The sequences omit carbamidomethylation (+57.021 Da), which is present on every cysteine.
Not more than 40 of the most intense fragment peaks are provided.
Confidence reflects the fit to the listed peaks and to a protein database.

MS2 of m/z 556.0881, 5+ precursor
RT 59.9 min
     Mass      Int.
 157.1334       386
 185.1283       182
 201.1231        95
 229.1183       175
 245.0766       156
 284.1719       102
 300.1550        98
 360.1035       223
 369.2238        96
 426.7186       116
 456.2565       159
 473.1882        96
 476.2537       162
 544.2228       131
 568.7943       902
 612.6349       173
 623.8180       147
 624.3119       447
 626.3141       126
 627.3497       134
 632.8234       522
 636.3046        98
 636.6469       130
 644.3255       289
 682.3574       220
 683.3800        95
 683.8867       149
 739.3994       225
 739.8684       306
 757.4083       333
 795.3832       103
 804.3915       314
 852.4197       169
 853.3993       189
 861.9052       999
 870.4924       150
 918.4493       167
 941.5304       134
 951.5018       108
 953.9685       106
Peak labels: y2 = 284.1719 | y7(2+) = 426.7186 | y8 = 951.5018 | y8(2+) = 476.2537 | y10(2+) = 568.7943 | y11(2+) = 632.8234 | y12(2+) = 682.3574 | y13(2+) = 739.8684 | y14(2+) = 804.3915 | y15(2+) = 861.9052 | y16(2+) = 918.4493 | y16(3+) = 612.6349 | y17(2+) = 953.9685 | b7 = 644.3255 | b8 = 757.4083 | b9 = 870.4924 | b10 = 941.5304 | y11-18(2+) = 623.8180 | y11-17(2+) = 624.3119 | y14-18(2+) = 795.3832 | y15-17(2+) = 853.3993 | b7-18 = 626.3141 | b8-18 = 739.3994 | int(LA-28) = 157.1334 | int(LA) = 185.1283 | int(LS) = 201.1231 | int(ID) = 229.1183 | int(DE) = 245.0766 | int(ALD) = 300.1550 | int(DED) = 360.1035 | int(LDED) = 473.1882
Putative peptide: AGLSSIDLLALDEDVQGQVSESHKHK
Chance of being right: 99%
Modifications: none; Calculated mass: 2775.4039 Da; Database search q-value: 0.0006; Species: Caenorhabditis elegans; Precursor neutral mass: 2775.404 Da; Order not fixed by the main ion series: A1-D7, G17-Q18, S20-K24, H25-K26

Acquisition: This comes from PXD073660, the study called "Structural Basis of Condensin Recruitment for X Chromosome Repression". The sample is from Caenorhabditis elegans. Recombinant proteins cross-linked with 0.5 mM BS3, cross-linked bands excised from SDS-PAGE, in-gel trypsin digest; Vanquish Neo with 50 cm µPAC Neo column, 60 min gradient; Orbitrap Ascend DDA, stepped HCD. The sample: treatment: BS3 cross-linking; dose: 0.5 mM BS3; extract: in-gel trypsin digest of cross-linked bands. Digestion enzyme: trypsin. What were the spectra measured on? Orbitrap Ascend.